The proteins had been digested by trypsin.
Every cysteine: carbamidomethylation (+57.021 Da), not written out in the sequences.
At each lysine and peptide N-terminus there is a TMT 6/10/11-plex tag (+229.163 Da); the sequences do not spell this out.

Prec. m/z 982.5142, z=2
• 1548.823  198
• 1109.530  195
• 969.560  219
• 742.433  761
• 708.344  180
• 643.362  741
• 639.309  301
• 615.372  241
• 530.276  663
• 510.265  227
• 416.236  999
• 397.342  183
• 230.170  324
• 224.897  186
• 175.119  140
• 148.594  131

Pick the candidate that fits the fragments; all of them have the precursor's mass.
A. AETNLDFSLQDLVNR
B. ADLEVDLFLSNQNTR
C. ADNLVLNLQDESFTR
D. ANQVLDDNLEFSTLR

Pick C, ADNLVLNLQDESFTR. Matching the b and y ions to the spectrum gives 1 for A, 3 for B, 10 for C and 1 for D.

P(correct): 0.99
Assignments: y1 175.119, tag ion 230.170, b2 416.236, y4 510.265, b3 530.276, a4 615.372, y5 639.309, b4 643.362, b5 742.433, b7 969.560, y9 1109.530, y13 1548.823